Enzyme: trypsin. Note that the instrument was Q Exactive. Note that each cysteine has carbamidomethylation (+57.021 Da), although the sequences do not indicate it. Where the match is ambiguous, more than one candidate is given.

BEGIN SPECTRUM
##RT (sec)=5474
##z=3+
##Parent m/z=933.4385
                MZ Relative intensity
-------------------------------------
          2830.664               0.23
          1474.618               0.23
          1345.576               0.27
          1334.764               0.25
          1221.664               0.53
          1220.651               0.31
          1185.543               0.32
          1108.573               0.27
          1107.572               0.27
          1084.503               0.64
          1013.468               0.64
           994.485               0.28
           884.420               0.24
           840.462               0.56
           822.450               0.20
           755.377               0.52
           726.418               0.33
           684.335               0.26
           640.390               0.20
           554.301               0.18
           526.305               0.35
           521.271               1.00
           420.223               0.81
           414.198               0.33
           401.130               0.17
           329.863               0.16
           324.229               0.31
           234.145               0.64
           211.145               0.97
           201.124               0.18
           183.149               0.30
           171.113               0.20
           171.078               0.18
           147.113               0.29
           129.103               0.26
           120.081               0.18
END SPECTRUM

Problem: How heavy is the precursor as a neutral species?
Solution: It comes to 2797.294 Da, via (m/z − 1.00728) × 3.

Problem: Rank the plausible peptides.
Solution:
- PLIMALSNPTSQAECTAEEAYTWSK, probability 99%

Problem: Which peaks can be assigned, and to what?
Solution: y1 at 147.113, y2 at 234.145, y3 at 420.223, y4 at 521.271, y5 at 684.335, y6 at 755.377, y7 at 884.420, y8 at 1013.468, y9 at 1084.503, y10 at 1185.543, y11 at 1345.576, y12 at 1474.618, b2 at 211.145, b3 at 324.229, b5 at 526.305, b7 at 726.418, b8 at 840.462, y1-H2O at 129.103, b8-H2O at 822.450, b11-H2O at 1107.572, b11-NH3 at 1108.573, a2 at 183.149, internal-LS at 201.124, internal-PTSQ at 414.198

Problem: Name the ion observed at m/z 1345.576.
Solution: That's y11 at m/z 1345.576, in other words the last 11 residues (CTAEEAYTWSK), charge 1+.

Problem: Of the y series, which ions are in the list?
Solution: y1, y2, y3, y4, y5, y6, y7, y8, y9, y10, y11 and y12.

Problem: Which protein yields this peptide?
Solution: Malic enzyme (LOC101249193, A0A3Q7IK00), residues 440 to 464.